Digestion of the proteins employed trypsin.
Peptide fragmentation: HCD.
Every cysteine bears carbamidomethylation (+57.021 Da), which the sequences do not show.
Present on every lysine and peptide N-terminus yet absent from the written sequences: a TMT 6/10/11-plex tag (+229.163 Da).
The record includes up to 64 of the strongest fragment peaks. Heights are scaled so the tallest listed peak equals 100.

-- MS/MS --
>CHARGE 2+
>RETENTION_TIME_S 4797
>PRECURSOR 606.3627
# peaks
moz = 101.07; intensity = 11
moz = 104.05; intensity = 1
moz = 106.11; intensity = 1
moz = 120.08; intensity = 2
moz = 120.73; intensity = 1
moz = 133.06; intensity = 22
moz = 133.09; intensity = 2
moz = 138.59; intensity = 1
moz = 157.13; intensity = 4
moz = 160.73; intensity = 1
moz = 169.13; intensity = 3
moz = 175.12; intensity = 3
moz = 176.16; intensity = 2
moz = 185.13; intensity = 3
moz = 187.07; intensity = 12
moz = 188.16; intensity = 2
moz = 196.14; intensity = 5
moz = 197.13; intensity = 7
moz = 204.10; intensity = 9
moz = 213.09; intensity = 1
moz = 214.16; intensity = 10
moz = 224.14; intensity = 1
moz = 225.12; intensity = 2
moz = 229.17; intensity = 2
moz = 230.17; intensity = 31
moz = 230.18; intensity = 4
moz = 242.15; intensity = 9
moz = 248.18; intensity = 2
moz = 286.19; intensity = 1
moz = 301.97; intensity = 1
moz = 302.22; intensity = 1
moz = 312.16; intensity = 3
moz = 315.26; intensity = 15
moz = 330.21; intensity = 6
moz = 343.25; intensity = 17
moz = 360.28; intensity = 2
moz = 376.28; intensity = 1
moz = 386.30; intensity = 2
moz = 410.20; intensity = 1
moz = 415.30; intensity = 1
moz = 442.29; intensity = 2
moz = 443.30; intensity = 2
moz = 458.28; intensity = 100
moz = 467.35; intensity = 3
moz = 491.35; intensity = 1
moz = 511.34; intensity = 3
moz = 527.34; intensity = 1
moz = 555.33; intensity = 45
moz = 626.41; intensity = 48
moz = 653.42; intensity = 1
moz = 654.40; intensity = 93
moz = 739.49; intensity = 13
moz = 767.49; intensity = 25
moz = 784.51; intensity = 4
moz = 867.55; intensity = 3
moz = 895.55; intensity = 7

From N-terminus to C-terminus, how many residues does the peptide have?
Residue count: 9.

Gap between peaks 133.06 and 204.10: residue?
The separation is 71.04, consistent with alanine (A) at residue mass 71.04.

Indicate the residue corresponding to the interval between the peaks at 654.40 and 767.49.
Observed 113.09, residue mass 113.08, matched to leucine or isoleucine (L/I).

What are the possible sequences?
IDPVIQIAN (99%)

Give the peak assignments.
- 458.28: b2
- 654.40: b4
- 626.41: a4
- 555.33: b3
- 230.17: intact tag
- 767.49: b5
- 133.06: y1
- 343.25: b1
- 315.26: a1
- 739.49: a5
- 187.07: y2-17
- 101.07: imm Q
- 214.16: internal-IQ-28
- 242.15: internal-IQ
- 204.10: y2
- 895.55: b6
- 197.13: internal-PV
- 157.13: internal-IA-28
- 185.13: internal-IA
- 169.13: internal-PV-28
- 312.16: internal-DPV
- 867.55: a6
- 527.34: a3
- 213.09: internal-DP

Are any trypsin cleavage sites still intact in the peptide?
Missed sites: 0.

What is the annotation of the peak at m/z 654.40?
The annotation at m/z 654.40 is b4, which stands for the first 4 residues (IDPV), charge 1+.

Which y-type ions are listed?
y1 and y2.